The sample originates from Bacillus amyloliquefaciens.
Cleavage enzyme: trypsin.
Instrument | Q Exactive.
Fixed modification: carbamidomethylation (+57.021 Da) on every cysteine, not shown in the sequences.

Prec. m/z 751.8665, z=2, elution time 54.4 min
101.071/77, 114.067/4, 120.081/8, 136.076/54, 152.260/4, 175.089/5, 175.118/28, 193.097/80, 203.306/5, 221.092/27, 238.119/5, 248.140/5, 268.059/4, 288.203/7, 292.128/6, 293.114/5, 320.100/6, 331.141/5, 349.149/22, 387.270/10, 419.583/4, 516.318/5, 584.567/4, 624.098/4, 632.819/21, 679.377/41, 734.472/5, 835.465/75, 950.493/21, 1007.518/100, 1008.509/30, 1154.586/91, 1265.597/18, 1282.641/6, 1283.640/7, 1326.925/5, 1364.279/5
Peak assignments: 175.12 is y1 +R | 288.20 is y2 +I | 387.27 is y3 +V | 516.32 is y4 +E | 679.38 is y5 +Y | 835.47 is y7 +GV | 950.49 is y8 +D | 1007.52 is y9 +G | 1154.59 is y10 +F | 1282.64 is y11 +Q | 221.09 is b2 +GY | 349.15 is b3 +Q | 1265.60 is y11-NH3 | 632.82 is y11-H2O++ | 331.14 is b3-H2O | 193.10 is a2 | 292.13 is internal YQ | 293.11 is internal YE | 101.07 is Q immonium | 120.08 is F immonium | 136.08 is Y immonium | 1283.64 is y11 iso1
Possible peptides: {"GYQFGDGVYEVIR": 0.99}
Explained intensity: 88%
Bonds covered: 10 of 12
Measured neutral mass: 1501.718 Da